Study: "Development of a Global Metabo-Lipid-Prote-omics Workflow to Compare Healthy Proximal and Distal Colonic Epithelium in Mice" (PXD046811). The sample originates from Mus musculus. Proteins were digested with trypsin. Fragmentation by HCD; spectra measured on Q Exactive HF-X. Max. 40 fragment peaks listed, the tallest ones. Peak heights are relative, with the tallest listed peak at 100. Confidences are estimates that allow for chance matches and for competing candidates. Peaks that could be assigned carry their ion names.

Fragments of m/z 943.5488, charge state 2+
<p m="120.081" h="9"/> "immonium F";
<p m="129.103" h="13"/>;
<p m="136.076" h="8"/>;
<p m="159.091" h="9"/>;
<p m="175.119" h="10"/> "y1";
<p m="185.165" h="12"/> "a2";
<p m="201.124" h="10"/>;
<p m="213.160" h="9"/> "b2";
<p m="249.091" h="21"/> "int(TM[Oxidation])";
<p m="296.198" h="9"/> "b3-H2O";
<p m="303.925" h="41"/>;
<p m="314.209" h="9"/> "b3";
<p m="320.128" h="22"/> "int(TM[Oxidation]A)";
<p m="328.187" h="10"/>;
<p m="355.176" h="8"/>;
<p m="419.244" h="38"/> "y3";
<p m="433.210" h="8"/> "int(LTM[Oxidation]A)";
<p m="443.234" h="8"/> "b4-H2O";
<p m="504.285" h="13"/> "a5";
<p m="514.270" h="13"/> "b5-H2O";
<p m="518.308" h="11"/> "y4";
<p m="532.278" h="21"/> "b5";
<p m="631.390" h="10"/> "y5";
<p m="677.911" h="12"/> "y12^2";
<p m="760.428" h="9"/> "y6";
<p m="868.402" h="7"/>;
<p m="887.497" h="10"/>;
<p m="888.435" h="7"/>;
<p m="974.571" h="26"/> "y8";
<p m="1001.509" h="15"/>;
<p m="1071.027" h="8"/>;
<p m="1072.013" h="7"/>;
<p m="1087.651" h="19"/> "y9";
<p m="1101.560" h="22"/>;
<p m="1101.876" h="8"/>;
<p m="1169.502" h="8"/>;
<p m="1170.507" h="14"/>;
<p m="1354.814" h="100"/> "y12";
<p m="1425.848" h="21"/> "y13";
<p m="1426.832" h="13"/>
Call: VLTM[Oxidation]APGLITLEIVPFR
ID confidence: almost certain
Modified residues: oxidation on M4 | Precursor error: +4.4 ppm | Share of listed intensity explained: 65% | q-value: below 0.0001 | Protein's organism: Mus musculus | Measured neutral mass: 1885.083 Da | Residues the ladder does not order: V1-L2, P6-L8, T10-L11, P15-F16